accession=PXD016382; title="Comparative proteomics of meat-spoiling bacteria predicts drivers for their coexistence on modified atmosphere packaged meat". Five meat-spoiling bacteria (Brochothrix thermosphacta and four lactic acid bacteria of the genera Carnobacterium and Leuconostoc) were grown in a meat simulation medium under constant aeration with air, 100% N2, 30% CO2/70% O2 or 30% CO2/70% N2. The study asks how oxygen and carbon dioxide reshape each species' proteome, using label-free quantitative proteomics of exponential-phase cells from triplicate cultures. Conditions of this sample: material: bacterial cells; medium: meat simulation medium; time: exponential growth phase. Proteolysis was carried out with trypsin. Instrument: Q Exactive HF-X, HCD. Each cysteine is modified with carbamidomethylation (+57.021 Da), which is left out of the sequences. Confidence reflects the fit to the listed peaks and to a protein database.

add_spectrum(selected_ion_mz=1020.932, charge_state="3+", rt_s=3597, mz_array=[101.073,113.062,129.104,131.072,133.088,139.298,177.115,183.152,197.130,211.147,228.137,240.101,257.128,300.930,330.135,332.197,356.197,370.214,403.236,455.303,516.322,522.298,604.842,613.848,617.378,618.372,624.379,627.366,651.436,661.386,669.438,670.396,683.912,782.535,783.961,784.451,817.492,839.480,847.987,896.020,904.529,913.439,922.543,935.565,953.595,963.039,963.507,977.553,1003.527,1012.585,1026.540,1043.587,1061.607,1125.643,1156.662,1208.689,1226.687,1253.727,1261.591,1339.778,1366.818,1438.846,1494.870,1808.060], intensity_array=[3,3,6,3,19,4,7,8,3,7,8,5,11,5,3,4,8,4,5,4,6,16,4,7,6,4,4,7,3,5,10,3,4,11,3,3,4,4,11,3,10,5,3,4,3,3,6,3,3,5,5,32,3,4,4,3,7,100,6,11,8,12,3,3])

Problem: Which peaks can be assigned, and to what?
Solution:
ion	m/z
immonium Q	101.07
y1-H2O	129.10
int. LP-CO	183.15
int. LP	211.15
int. LN	228.14
int. QQ	257.13
y3	332.20
int. VQQ	356.20
int. QQL	370.21
y4	403.24
b4	455.30
y5	516.32
y10^2	522.30
b12-H2O^2	604.84
b12^2	613.85
y12^2	627.37
b6-H2O	651.44
b13-H2O^2	661.39
b6	669.44
b13^2	670.40
y13^2	683.91
b15^2	783.96
y8	817.49
b16-NH3^2	839.48
b16^2	847.99
b17-NH3^2	896.02
b17^2	904.53
b9	953.60
y10	1043.59
b11	1125.64
y11	1156.66
b12-H2O	1208.69
b12	1226.69
y12	1253.73
b13	1339.78
y13	1366.82
b14	1438.85
y14	1494.87
b17	1808.06

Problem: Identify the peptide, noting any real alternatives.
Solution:
* KLNVTIIGNGDTIVQQLPLPESTILAGQK (99%)

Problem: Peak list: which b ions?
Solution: b4, b6, b9, b11, b12, b13, b14, b15, b16 and b17.

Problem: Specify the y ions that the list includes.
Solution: y3, y4, y5, y8, y10, y11, y12, y13 and y14.

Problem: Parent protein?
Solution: Penicillin-binding protein (CKN69_12160, A0A2R8A1Y5, Carnobacterium divergens), residues 627 to 655 (other genes whose proteins hold it: 1).